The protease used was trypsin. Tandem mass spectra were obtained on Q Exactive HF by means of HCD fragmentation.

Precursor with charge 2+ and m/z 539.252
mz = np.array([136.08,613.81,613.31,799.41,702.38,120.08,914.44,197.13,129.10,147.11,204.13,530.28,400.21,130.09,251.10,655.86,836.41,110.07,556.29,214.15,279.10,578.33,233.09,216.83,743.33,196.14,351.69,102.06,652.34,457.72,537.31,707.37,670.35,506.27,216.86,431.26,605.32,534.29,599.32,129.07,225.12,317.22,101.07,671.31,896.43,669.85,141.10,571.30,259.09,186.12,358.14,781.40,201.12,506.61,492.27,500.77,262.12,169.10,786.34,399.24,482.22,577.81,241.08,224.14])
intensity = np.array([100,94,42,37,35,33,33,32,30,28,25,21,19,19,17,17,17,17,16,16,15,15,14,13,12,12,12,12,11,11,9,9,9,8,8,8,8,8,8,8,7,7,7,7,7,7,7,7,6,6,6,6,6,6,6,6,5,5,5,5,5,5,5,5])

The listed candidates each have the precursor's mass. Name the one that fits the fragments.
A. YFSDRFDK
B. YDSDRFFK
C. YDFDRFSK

Candidate C.

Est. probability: 99%
Fragment annotation:
m/z 147.11: y1
m/z 537.31: y4
m/z 652.34: y5
m/z 799.41: y6
m/z 400.21: y6^2
m/z 914.44: y7
m/z 457.72: y7^2
m/z 279.10: b2
m/z 129.10: y1-H2O
m/z 130.09: y1-NH3
m/z 781.40: y6-H2O
m/z 896.43: y7-H2O
m/z 251.10: a2
m/z 120.08: imm(F)
m/z 136.08: imm(Y)